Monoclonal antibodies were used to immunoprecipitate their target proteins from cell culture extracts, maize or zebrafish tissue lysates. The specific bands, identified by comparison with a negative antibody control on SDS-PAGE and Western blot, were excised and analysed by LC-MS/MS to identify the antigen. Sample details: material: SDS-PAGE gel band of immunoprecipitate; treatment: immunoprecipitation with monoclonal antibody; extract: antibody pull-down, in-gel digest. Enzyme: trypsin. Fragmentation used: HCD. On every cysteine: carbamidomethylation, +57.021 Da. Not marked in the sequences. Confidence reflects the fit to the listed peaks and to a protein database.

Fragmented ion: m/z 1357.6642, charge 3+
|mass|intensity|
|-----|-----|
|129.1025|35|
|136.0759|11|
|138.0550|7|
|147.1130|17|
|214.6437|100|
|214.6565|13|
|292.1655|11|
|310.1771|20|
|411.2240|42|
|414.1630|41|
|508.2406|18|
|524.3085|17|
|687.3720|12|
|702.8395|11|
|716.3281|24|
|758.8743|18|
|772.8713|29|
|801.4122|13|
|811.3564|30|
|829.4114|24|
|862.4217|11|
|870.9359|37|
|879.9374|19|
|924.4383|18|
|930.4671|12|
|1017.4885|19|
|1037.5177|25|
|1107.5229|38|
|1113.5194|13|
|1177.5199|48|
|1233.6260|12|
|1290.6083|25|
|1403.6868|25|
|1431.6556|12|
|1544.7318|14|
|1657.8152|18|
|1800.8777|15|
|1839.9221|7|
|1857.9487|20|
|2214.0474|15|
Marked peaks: [(147.1130, "y1 +K"), (310.1771, "y2 +Y"), (411.2240, "y3 +T"), (524.3085, "y4 +I"), (687.3720, "y5 +Y"), (801.4122, "y6 +N"), (930.4671, "y7 +E"), (1017.4885, "y8 +S"), (1177.5199, "y9 +C"), (1290.6083, "y10 +I"), (1403.6868, "y11 +L"), (1800.8777, "y16"), (2214.0474, "y21"), (1107.5229, "y21^2"), (292.1655, "b2 +KY"), (508.2406, "b4 +SE"), (1113.5194, "b9"), (1431.6556, "b12 +GNF"), (716.3281, "b12^2"), (1544.7318, "b13 +L"), (772.8713, "b13^2"), (1657.8152, "b14 +I"), (829.4114, "b14^2"), (879.9374, "b15^2 +T"), (1857.9487, "b16 +V"), (129.1025, "y1-H2O"), (870.9359, "b15-H2O^2"), (1839.9221, "b16-H2O"), (414.1630, "internal PGGSD"), (136.0759, "Imm-Y")]
Call: KYSEPLEEHGNFLITVPGGSDGPSGVLICSENYITYK
Match confidence: firm, 99%
Could also be: none in contention
Modifications: only the fixed ones
Molecular formula: C182H276N44O60S
Mass error: +2.2 ppm
Cleavages seen: 20 of 36
Protein: Splicing factor 3B subunit 3 (SF3B3, Q15393)
Location: 223-259
Protein's organism: Homo sapiens
Measured neutral mass: 4069.971 Da
Order not fixed by the main ion series: K1-Y2, S3-E4, P5-H9, G10-F12, P17-D21, G22-V26